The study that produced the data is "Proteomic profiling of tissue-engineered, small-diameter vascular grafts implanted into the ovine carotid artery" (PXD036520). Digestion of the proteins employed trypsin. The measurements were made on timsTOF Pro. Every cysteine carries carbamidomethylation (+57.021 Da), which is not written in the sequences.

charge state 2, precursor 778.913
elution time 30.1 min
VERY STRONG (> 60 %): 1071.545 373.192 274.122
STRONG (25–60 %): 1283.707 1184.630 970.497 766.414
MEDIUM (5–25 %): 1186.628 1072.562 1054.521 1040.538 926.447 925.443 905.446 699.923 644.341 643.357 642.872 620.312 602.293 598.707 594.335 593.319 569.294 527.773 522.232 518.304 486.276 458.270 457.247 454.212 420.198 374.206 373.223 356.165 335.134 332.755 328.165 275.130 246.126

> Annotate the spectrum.
y_7 = 766.414 | y_8++ +F = 457.247 | y_9 +G = 970.497 | y_10 +T = 1071.545 | y_11 +L = 1184.630 | y_12 +V = 1283.707 | b_2 +CL = 274.122 | b_3 +V = 373.192 | b_4 +L = 486.276 | b_6 +TG = 644.341 | b_9 +FGG = 905.446 | y_10-NH3 = 1054.521 | y_10-NH3++ = 527.773 | a_2 = 246.126

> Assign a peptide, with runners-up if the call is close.
CLVLTGFGGYDKVK
Estimated probability: 0.99